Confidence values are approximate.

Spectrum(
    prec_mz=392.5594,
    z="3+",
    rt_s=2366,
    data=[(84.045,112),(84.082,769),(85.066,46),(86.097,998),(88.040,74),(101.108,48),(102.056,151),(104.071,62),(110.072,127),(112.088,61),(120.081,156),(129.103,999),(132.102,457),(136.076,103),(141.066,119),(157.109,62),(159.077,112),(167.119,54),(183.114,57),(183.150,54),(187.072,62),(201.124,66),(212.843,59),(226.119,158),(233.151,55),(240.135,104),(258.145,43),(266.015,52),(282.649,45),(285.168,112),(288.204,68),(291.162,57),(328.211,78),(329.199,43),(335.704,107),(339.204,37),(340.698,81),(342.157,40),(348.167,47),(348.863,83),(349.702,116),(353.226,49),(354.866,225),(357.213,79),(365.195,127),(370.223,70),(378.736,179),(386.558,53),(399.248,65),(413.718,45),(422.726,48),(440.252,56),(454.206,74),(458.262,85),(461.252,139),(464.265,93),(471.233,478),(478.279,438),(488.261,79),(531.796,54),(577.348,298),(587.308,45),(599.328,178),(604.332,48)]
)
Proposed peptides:
1. KEVTEKEVTL (prob. 99%)
Mods: none; Precursor error: +10.1 ppm; Share of listed intensity explained: 35%; Cleavages seen: 7 of 9; Species: Homo sapiens; Neutral mass: 1174.656 Da; Residues the ladder does not order: K1-E2, K6-E7
Assignments:
84.045  imm E-H2O
84.082  imm K-NH3
86.097  imm L/I
101.108  a1
102.056  imm E
132.102  y1
233.151  y2
240.135  b2-H2O
258.145  b2
339.204  b3-H2O
357.213  b3
386.558  precursor-H2O^3
413.718  b7-H2O^2
422.726  b7^2
440.252  b4-H2O
458.262  b4
587.308  b5

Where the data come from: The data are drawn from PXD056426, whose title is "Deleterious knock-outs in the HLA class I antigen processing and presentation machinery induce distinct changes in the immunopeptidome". Species of origin: Homo sapiens. The sample: strain: HAP1; material: cultured cells; extract: HLA class I immunopeptides (W6/32 immunoprecipitation). Digestion enzyme: none used. Instrument: Q Exactive HF, HCD.